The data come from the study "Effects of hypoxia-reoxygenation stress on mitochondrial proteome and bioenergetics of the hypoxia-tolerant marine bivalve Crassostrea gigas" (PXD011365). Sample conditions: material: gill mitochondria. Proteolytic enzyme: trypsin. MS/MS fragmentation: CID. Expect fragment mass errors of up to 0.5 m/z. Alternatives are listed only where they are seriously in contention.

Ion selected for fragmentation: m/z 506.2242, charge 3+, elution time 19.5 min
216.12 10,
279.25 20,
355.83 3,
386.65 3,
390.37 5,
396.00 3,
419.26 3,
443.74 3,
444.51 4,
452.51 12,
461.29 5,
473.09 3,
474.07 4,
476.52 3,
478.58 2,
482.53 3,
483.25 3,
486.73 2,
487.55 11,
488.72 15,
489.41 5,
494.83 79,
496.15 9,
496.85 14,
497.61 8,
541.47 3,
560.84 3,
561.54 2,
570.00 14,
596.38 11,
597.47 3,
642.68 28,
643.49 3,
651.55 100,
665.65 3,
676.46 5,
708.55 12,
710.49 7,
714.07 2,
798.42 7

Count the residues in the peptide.
Residues: 13.

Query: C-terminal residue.
R = arginine.

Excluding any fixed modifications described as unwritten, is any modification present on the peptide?
No, nothing to report.

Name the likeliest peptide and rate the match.
TNYGHAYNSGNYR
Est. probability: 0.99
Other candidates: none

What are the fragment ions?
216.12 = b2+ | 419.26 = b4-NH3+ | 452.51 = y3+ or b8-H2O++ | 461.29 = b8++ | 541.47 = y9++ | 570.00 = y10++ | 596.38 = y5+ | 597.47 = y5+ M+1 | 642.68 = y11-H2O++ | 651.55 = y11++ | 708.55 = y12++ | 710.49 = y6+

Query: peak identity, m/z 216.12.
m/z 216.12 corresponds to b2+, i.e. the first 2 residues (TN), charge 1+.

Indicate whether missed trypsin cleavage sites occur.
The peptide contains none.

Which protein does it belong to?
C1q domain-containing protein (A0A8W8JDE8), residues 74 to 86.

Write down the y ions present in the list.
y5, y6, y9, y10, y11 and y12.